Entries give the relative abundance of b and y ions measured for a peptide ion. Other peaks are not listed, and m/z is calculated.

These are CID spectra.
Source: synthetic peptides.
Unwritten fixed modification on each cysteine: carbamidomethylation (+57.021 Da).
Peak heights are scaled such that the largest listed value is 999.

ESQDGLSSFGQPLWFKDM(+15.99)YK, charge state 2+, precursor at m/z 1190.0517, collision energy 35
345.1405 2 b3
457.2115 64 y3
460.1674 6 b4
517.1889 7 b5
572.2385 78 y4
630.2729 25 b6
686.3419 3 y10^2+
700.3334 114 y5
717.3050 17 b7
788.3868 22 y12^2+
804.3370 16 b8
831.9029 19 y13^2+
847.4019 237 y6
875.4189 26 y14^2+
904.4361 16 b16^2+
931.9609 21 y15^2+
951.4054 73 b9
960.4717 999 y16^2+
1008.4269 36 b10
1017.9851 34 y17^2+
1033.4812 187 y7
1035.4673 40 b18^2+
1116.9989 35 b19^2+
1125.5304 139 y19^2+
1136.4855 106 b11
1146.5652 41 y8
1233.5382 7 b12
1243.6180 564 y9
1346.6223 52 b13
1371.6765 32 y10
1428.6980 183 y11
1532.7015 50 b14
1575.7665 77 y12
1662.7985 110 y13
1679.7700 32 b15
1749.8304 80 y14
1807.8650 16 b16
1862.9146 4 y15
1919.9360 16 y16
1922.8920 60 b17

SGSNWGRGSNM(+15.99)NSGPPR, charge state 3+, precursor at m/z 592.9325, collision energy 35
175.1190 15 y1
185.1159 7 y3^2+
232.0928 31 b3
257.1426 8 y5^2+
272.1717 18 y2
314.1641 10 y6^2+
346.1357 81 b4
369.2245 129 y3
373.1725 18 b7^2+
387.6818 53 y7^2+
401.6832 7 b8^2+
426.2459 374 y4
444.7032 73 y8^2+
488.2193 32 y9^2+
502.2206 40 b10^2+
513.2780 207 y5
516.7300 77 y10^2+
532.2150 151 b5
575.7383 371 b11^2+
623.2913 999 y12^2+
627.3209 190 y6
632.7598 114 b12^2+
676.2758 221 b13^2+
704.7866 43 b14^2+
716.3309 586 y13^2+
745.3376 46 b7
753.3129 13 b15^2+
773.3524 314 y14^2+
774.3563 118 y7
801.8394 28 b16^2+
802.3591 28 b8
816.8684 124 y15^2+
845.3792 24 y16^2+
888.3992 22 y8
889.3911 49 b9
975.4313 5 y9
1003.4340 24 b10
1032.4528 7 y10
1150.4695 10 b11
1188.5538 1 y11
1264.5123 1 b12
1408.5658 2 b14

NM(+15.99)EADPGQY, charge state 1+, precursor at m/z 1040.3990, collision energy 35
310.1397 12 y2
367.1612 11 y3
391.1282 29 b3
462.1653 47 b4
464.2140 787 y4
577.1923 414 b5
579.2409 192 y5
650.2780 42 y6
674.2450 11 b6
731.2665 77 b7
779.3206 70 y7
859.3251 999 b8
926.3560 27 y8

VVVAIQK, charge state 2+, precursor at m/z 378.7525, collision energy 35
147.1128 16 y1
199.1441 365 b2
230.1499 1 y4^2+
275.1714 14 y2
279.6841 14 y5^2+
298.2125 39 b3
329.2183 6 y6^2+
369.2496 176 b4
388.2554 20 y3
459.2926 81 y4
482.3337 11 b5
558.3610 999 y5
610.3923 18 b6
657.4294 33 y6

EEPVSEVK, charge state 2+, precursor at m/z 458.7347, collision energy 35
147.1128 52 y1
246.1812 148 y2
259.0925 73 b2
281.1658 5 y5^2+
329.6921 999 y6^2+
356.1452 10 b3
375.2238 103 y3
394.2134 47 y7^2+
455.2137 1 b4
462.2558 9 y4
542.2457 6 b5
561.3243 45 y5
658.3770 237 y6
671.2883 10 b6
770.3567 21 b7
787.4196 8 y7